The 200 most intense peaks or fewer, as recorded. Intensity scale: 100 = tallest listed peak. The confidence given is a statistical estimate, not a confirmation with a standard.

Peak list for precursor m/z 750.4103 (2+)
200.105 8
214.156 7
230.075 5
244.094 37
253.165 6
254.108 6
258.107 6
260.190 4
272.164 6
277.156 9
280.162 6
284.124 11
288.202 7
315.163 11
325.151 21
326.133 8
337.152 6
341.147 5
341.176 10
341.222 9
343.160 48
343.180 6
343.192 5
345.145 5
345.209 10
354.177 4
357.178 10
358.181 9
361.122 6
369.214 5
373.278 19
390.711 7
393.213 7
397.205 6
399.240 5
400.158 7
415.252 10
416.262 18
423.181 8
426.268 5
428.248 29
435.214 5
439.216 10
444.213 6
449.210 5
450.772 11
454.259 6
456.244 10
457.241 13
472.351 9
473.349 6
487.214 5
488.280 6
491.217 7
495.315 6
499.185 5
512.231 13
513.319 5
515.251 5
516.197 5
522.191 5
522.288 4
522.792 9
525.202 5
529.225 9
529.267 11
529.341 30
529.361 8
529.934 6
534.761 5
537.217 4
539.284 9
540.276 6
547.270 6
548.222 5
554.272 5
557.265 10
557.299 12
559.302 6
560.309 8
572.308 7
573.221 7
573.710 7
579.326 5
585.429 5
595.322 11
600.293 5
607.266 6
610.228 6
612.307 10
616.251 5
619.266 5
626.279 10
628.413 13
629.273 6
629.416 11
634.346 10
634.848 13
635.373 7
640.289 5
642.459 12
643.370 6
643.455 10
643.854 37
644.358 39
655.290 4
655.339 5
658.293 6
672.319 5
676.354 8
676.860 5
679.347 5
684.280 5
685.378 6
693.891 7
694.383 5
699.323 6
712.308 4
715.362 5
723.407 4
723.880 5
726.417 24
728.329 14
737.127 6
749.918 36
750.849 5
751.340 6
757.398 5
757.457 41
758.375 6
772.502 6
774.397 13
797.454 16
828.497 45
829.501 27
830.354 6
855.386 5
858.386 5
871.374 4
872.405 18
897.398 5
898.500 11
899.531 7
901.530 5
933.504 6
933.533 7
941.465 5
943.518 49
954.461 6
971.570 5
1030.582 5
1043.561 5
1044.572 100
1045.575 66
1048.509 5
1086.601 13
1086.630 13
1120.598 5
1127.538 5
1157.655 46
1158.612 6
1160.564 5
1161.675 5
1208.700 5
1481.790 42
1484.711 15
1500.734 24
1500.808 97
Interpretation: VNQLTDAEVLQIR via the M+1 peak
Probability: 0.90
Modified residues: none
Formula: C64H111N19O22
Monoisotopic mass: 1497.8151 Da
Share of listed intensity explained: 27%
Bonds covered: 10 of 12
Observed mass: 1498.806 Da (M+1 peak)
Stretches of unproven order: V1-N2, I12-R13
Marked peaks:
ion	m/z
y2	288.202
b3-17	325.151
y3-17	399.240
y3	416.262
int. NQLT	457.241
y9(2+)	522.792
y4	529.341
b5-17	539.284
y10(2+)	579.326
y5	628.413
y5 isotope	629.416
y11-18(2+)	634.346
y11-17(2+)	634.848
y11(2+)	643.370
precursor(2+)	749.918
y6	757.457
y7	828.497
y7 isotope	829.501
y8	943.518
y9	1044.572
y10	1157.655
Probable co-eluting peptide: LINDFTAQALAAPR (2+), giving b3 341.222, b4 456.244, y10 1045.575, b11 1158.612

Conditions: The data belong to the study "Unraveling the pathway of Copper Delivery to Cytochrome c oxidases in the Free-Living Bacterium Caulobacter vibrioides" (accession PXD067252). The sample under study is from Caulobacter vibrioides NA1000. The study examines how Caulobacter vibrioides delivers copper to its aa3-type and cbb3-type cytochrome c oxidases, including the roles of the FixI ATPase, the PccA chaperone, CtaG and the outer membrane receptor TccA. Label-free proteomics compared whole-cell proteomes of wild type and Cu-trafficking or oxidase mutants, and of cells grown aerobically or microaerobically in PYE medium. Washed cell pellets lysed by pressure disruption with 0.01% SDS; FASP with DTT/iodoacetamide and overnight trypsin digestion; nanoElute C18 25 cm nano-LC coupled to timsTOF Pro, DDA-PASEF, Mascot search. Sample conditions: strain: NA1000; material: whole cells. Digestion was done with trypsin. The experiment used timsTOF Pro as its mass spectrometer.